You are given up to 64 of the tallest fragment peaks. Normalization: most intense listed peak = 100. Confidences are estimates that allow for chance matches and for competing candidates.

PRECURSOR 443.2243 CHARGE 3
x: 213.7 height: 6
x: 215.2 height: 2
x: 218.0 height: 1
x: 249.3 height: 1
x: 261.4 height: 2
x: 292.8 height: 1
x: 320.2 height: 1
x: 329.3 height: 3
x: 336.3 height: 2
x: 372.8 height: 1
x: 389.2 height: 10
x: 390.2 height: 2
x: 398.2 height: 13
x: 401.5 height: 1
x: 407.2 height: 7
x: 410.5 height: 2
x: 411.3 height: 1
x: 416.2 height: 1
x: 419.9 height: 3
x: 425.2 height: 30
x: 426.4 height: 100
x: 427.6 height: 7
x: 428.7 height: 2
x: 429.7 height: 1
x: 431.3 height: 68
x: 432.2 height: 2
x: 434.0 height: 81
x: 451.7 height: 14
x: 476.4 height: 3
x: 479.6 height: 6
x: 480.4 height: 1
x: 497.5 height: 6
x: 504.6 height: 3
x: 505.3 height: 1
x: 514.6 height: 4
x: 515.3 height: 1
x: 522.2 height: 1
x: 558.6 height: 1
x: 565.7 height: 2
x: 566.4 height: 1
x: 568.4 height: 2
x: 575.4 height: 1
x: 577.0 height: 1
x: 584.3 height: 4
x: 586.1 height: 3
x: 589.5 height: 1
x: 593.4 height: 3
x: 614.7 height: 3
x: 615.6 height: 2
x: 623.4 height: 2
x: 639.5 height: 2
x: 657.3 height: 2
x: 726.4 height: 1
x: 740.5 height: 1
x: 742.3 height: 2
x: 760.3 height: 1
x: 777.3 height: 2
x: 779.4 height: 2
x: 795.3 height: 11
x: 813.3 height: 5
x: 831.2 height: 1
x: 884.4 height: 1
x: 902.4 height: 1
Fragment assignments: 426.4 is y4 | 584.3 is y6 +SA | 336.3 is y7++ +S | 593.4 is y13++ | 657.3 is b8 | 451.7 is b11++ +SSA | 398.2 is y9-H2O++ | 434.0 is y10-H2O++
First choice: AATAEAAASSAPPGR (confidence 99%)
PTMs: none
Monoisotopic mass: 1326.6528 Da
Mass error: -1.3 ppm
Backbone bonds with an ion: 4 of 14
Neutral mass: 1326.651 Da
Cleavage: one end was not made by the enzyme
Order taken from the database: T3-A8, S10-A11, P12-R15

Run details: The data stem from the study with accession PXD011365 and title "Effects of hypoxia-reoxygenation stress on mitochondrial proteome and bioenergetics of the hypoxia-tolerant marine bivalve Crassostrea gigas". Sample: Magallana gigas. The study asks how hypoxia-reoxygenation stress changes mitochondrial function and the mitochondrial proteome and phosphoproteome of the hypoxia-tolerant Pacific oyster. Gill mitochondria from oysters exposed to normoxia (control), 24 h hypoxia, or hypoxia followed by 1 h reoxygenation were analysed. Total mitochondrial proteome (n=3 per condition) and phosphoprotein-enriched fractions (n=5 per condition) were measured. Sample conditions: material: gill mitochondria. enzyme=trypsin. Method used for fragmentation: CID. Fragment tolerance: 0.5 m/z.